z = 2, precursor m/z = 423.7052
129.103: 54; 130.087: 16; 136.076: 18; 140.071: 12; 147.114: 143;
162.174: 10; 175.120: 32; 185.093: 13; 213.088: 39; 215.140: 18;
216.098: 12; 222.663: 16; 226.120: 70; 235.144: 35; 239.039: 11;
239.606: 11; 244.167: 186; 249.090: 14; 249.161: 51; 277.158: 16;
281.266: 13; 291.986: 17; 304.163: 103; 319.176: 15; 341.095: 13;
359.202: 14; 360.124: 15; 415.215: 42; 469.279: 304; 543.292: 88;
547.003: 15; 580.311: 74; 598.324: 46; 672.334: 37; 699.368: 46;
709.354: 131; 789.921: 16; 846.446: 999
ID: M[Oxidation]TEPQPK (confident, 99%)
Modifications: oxidation on M1 | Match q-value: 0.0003 | Precursor neutral mass: 845.396 Da | Order taken from the database: P4-Q5
Annotation: 129.10 is y1-18; 130.09 is y1-17; 147.11 is y1; 185.09 is b2-64; 235.14 is y4^2; 244.17 is y2; 249.09 is b2; 360.12 is b3-18; 469.28 is y4; 580.31 is y5-18; 598.32 is y5; 699.37 is y6

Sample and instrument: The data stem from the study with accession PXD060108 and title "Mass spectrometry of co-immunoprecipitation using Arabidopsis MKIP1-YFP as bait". The sample material stems from Arabidopsis thaliana. Proteins were digested with trypsin. The instrument in this experiment was Q Exactive. The peak lists were processed by MaxQuant, which moves fragments of known charge to their 1+ m/z.